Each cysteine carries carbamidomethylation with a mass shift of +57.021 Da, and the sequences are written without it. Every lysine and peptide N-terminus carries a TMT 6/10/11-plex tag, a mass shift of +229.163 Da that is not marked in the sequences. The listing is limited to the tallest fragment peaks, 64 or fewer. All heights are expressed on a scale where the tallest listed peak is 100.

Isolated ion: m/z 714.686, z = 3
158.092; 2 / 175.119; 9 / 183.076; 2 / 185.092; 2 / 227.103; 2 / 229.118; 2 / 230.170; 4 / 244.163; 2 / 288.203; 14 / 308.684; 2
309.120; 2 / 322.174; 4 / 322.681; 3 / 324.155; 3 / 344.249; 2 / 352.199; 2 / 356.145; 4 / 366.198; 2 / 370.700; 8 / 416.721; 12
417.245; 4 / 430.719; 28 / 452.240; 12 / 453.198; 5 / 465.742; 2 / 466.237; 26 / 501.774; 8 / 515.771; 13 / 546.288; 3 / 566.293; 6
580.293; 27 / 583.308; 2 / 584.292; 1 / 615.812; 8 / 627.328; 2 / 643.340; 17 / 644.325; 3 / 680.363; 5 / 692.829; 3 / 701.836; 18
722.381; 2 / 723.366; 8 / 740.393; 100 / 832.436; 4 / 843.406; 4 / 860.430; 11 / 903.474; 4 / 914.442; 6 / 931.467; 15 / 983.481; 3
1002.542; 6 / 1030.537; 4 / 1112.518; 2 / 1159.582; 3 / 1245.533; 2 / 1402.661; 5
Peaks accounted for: 175.12 -> y1; 288.20 -> y2; 417.25 -> y3; 546.29 -> y4; 643.34 -> y5; 322.17 -> y5++; 740.39 -> y6; 370.70 -> y6++; 983.48 -> y9; 1112.52 -> y10; 322.68 -> b3++; 366.20 -> b4++; 860.43 -> b5; 430.72 -> b5++; 931.47 -> b6; 466.24 -> b6++; 1030.54 -> b7; 515.77 -> b7++; 1159.58 -> b8; 580.29 -> b8++; 615.81 -> b9++; 644.33 -> b10++; 1402.66 -> b11; 701.84 -> b11++; 158.09 -> y1-NH3; 722.38 -> y6-H2O; 723.37 -> y6-NH3; 627.33 -> b3-NH3; 843.41 -> b5-NH3; 914.44 -> b6-NH3; 692.83 -> b11-H2O++; 832.44 -> a5; 903.47 -> a6; 1002.54 -> a7; 227.10 -> int PE; 229.12 -> int VE; 324.16 -> int PPE; 356.15 -> int PEE; 453.20 -> int PPEE; 230.17 -> intact tag
Suggested sequence: REESEAVEAGDPPEELR
Reliability: confident, 99%
Monoisotopic mass: 2141.0439 Da
Intensity explained: 86%
Backbone bonds with an ion: 14 of 16
Protein: Tyrosine-protein phosphatase non-receptor type 23 (PTPN23, Q9H3S7)
Protein positions: 730-746
Protein's organism: Homo sapiens
Measured neutral mass: 2141.036 Da
Order not shown by the fragments: R1-E3

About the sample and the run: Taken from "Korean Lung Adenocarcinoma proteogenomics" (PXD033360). Sampled organism(s): Homo sapiens. Sample conditions: material: lung tissue; clinical group: never-smoker lung adenocarcinoma without EGFR or ALK alteration; extract: tryptic peptides, high-pH reversed-phase fraction, global proteome; fraction: 11. Digestion enzyme: trypsin. MS2 spectra: HCD, acquired on Q Exactive.